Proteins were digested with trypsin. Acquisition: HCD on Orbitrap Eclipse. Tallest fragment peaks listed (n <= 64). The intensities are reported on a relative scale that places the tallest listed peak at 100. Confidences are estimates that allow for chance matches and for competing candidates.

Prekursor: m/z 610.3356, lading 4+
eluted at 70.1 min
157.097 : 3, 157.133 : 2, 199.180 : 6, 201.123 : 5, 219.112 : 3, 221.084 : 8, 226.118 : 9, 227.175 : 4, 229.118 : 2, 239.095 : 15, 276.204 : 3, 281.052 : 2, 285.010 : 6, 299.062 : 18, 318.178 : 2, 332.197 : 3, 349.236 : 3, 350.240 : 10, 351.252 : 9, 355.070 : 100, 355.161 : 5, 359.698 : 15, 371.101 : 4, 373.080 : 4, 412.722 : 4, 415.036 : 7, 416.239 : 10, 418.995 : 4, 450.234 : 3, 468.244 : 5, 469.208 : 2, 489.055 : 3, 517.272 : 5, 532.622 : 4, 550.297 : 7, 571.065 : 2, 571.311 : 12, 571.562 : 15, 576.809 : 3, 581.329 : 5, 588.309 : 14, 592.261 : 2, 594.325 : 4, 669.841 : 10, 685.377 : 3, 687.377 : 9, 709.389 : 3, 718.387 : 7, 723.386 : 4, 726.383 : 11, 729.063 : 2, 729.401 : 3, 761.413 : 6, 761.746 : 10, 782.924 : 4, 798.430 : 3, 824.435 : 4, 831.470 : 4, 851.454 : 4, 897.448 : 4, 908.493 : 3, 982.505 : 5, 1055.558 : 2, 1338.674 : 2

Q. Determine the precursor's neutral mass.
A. With 1.00728 as the proton mass, (m/z − 1.00728) × 4 = 2437.313 Da.

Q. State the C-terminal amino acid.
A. K, that is, lysine.

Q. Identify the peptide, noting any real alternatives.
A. GVPQEIIHLIGQ[Deamidated]GISAHVAGAAGNK
Reliability: fairly confident

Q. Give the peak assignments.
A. b2 157.097, y3 318.178, y9²⁺ 412.722, y6 517.272, y23⁴⁺ 571.311, y23⁴⁺+i 571.562, y13²⁺ 576.809, y7 588.309, y15²⁺ 669.841, y8 687.377, y16²⁺ 726.383, y22³⁺ 729.063, y22³⁺+i 729.401, y23³⁺ 761.413, y23³⁺+i 761.746, y17²⁺ 782.924, y9 824.435, y18²⁺ 851.454, y11 982.505, y15 1338.674